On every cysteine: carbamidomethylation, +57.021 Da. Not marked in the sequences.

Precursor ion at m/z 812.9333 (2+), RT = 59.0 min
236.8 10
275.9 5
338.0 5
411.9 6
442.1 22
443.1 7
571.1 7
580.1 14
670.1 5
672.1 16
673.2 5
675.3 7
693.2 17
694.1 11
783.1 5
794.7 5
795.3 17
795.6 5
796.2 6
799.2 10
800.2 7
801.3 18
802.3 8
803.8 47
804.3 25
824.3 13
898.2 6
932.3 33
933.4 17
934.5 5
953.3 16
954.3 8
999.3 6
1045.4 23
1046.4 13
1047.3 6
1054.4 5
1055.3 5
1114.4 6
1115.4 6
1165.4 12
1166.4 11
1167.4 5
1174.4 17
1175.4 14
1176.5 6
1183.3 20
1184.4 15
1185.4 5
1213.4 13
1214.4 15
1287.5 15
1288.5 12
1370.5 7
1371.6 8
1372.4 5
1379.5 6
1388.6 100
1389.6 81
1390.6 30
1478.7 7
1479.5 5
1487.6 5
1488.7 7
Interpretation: HVTLEIMETEPVVK
Conf.: 99%
Formula: C72H121N17O23S
Calculated mass: 1623.8542 Da
Precursor mass error: -1.3 ppm
Bonds covered: 12 of 13
Neutral mass: 1623.852 Da
Order not fixed by the main ion series: P11-V12
Labelled peaks: 442.1 y_4 | 571.1 y_5 | 672.1 y_6 | 801.3 y_7 | 932.3 y_8 | 1045.4 y_9 | 1174.4 y_10 | 1287.5 y_11 | 1388.6 y_12 | 1487.6 y_13 | 236.8 b_2 | 338.0 b_3 | 580.1 b_5 | 693.2 b_6 | 824.3 b_7 | 953.3 b_8 | 1054.4 b_9 | 1183.3 b_10 | 1379.5 b_12 | 1478.7 b_13 | 1371.6 y_12-NH3 | 675.3 b_6-H2O | 1165.4 b_10-H2O | 803.8 precursor-H2O²⁺ | 443.1 y_4 13C | 673.2 y_6 13C | 802.3 y_7 13C | 933.4 y_8 13C | 954.3 b_8 13C | 1046.4 y_9 13C | 1166.4 b_10-H2O 13C | 1175.4 y_10 13C | 1184.4 b_10 13C | 1288.5 y_11 13C | 1372.4 y_12-NH3 13C | 1389.6 y_12 13C

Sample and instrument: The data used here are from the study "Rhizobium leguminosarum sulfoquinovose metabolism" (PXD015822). Sample source (organism): Rhizobium cf. leguminosarum. The sample: material: whole cell lysate; treatment: sulfoquinovose. The proteins were cleaved with trypsin. Spectra were acquired by CID fragmentation; the instrument was LTQ Orbitrap Elite. MS2 resolution: low (0.5 m/z tolerance).